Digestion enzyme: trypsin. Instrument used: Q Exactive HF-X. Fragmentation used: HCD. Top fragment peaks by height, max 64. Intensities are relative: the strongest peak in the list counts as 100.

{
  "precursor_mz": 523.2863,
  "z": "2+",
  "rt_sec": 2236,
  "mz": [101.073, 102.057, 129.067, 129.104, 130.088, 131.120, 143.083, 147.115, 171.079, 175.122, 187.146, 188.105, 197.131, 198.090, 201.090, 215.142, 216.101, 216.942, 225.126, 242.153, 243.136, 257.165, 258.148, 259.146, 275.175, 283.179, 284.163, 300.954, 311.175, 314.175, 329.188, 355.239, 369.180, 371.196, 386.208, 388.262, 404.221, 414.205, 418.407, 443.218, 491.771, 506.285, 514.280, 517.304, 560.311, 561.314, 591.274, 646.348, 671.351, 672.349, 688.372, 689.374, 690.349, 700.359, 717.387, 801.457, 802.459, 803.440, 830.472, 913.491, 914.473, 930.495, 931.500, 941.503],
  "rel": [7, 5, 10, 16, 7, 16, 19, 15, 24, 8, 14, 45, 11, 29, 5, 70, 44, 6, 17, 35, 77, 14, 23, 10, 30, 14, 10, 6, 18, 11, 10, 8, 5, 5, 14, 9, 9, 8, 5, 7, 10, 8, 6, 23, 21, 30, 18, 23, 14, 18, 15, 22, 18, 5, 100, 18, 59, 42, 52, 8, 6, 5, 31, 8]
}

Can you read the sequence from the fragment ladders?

Precursor m/z = 523.2863, charge = 2+, neutral mass = 1044.558 Da.

y series, C-terminal end first, starting from the mass of water plus a proton (19.018):
y1 147.115: +128.097 = K
y2 275.175: +128.060 = Q
y3 404.221: +129.046 = E
y4 517.304: +113.083 = L/I
y5 646.348: +129.044 = E
y6 717.387: +71.039 = A
y7 830.472: +113.085 = L/I
Spacing between the final y ion and MH+: 215.09 = a gap (could be N + T, or Q + S, in either order)

b ladder, starting at 1.007 for a proton, read from the N-terminus:
b2 216.101: +215.094 = a gap (could be N + T, or Q + S, in either order)
b3 329.188: +113.087 = L/I

So far the sequence reads [215.094 Da]LAELEQK, with masses in place of the unread parts. Any L could be I.

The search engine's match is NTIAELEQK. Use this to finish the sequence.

215.094: NT, 215.091 by calculation
The whole peptide comes to 1044.545 Da, against 1044.558 measured.

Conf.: 0.99
Fragment assignments: 147.115 (y1) | 275.175 (y2) | 404.221 (y3) | 517.304 (y4) | 646.348 (y5) | 717.387 (y6) | 830.472 (y7) | 216.101 (b2) | 329.188 (b3) | 129.104 (y1-18) | 130.088 (y1-17) | 257.165 (y2-18) | 258.148 (y2-17) | 386.208 (y3-18) | 700.359 (y6-17) | 198.090 (b2-18) | 311.175 (b3-18) | 188.105 (a2) | 514.280 (parent-18(2+)) | 314.175 (int. IAE) | 371.196 (int. LEQ) | 443.218 (int. AELE) | 101.073 (imm Q) | 102.057 (imm E)
Another precursor seems to contribute: IEIQGDLQK, 2+, precursor 522.30. Ions: 243.136 (b2) | 388.262 (y3) | 560.311 (y5) | 688.372 (y6) | 801.457 (y7) | 930.495 (y8)